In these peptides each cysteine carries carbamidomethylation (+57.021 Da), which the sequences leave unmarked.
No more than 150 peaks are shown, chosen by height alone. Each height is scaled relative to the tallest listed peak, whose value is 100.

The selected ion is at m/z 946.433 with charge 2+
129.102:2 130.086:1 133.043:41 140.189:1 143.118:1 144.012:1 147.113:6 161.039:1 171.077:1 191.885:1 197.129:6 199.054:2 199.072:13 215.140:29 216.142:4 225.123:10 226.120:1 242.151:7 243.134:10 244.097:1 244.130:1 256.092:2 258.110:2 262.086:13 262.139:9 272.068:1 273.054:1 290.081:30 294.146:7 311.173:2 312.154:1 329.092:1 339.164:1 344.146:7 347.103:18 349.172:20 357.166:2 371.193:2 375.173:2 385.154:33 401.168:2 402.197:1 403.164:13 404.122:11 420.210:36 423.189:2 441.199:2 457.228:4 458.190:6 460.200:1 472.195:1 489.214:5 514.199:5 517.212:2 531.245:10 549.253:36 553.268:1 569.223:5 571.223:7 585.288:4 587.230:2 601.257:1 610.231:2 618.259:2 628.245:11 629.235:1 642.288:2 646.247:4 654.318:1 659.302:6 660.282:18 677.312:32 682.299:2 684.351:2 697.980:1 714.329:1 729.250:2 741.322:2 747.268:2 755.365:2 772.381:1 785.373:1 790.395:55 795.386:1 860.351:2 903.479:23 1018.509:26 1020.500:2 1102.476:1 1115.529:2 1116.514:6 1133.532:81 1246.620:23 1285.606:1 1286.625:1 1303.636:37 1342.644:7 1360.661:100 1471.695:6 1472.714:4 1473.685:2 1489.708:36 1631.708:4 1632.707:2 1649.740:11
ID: ELCEGGIDDILQEASDK
Match probability: 99%
Theoretical neutral mass: 1890.8517 Da
Bonds covered: 15 of 16
From protein: diphthine methyl ester synthase (LOC113504715, A0A7E5WRJ7)
Position in protein: 59-75
Taxon: Trichoplusia ni
Measured neutral mass: 1890.851 Da
Order not fixed by the main ion series: E1-L2
Annotated peaks: {"129.102": "y1-H2O", "130.086": "y1-NH3", "133.043": "C(cam) immonium", "147.113": "y1", "215.140": "a2", "216.142": "a2 iso1", "225.123": "b2-H2O", "242.151": "internal LQ", "243.134": "b2", "244.130": "y2-H2O", "258.110": "internal QE", "262.086": "internal CE-CO", "262.139": "y2", "272.068": "internal CE-H2O", "290.081": "internal CE", "329.092": "internal CEG-H2O", "344.146": "internal IDD", "347.103": "internal CEG", "349.172": "y3", "371.193": "internal LQE", "375.173": "a3", "385.154": "b3-H2O", "401.168": "internal GIDD", "402.197": "y4-H2O", "403.164": "b3", "404.122": "internal CEGG", "420.210": "y4", "457.228": "internal IDDI", "514.199": "b4-H2O", "531.245": "y5-H2O", "549.253": "y5", "571.223": "b5-H2O", "618.259": "a6", "628.245": "b6-H2O", "646.247": "b6", "659.302": "y6-H2O", "660.282": "y6-NH3", "677.312": "y6", "741.322": "b7-H2O", "772.381": "y7-H2O", "790.395": "y7", "903.479": "y8", "1018.509": "y9", "1102.476": "b10", "1115.529": "y10-H2O", "1116.514": "y10-NH3", "1133.532": "y10", "1246.620": "y11", "1286.625": "y12-NH3", "1303.636": "y12", "1342.644": "y13-H2O", "1360.661": "y13", "1471.695": "y14-H2O", "1489.708": "y14", "1631.708": "y15-H2O", "1632.707": "y15-H2O iso1", "1649.740": "y15"}

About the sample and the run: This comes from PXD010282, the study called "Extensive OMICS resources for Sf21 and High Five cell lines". The study covers Spodoptera frugiperda and Trichoplusia ni. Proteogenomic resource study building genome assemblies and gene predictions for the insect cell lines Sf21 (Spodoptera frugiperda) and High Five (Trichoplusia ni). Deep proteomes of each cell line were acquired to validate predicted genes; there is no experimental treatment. The sample: strain: High Five; material: cells; extract: tryptic peptides, high pH reversed-phase prefractionated; method: MaxQuant Andromeda peak list, HCD FTMS. Proteins were cut into peptides with trypsin. Processing: isotope clusters collapsed and converted to charge 1; other peaks left as measured.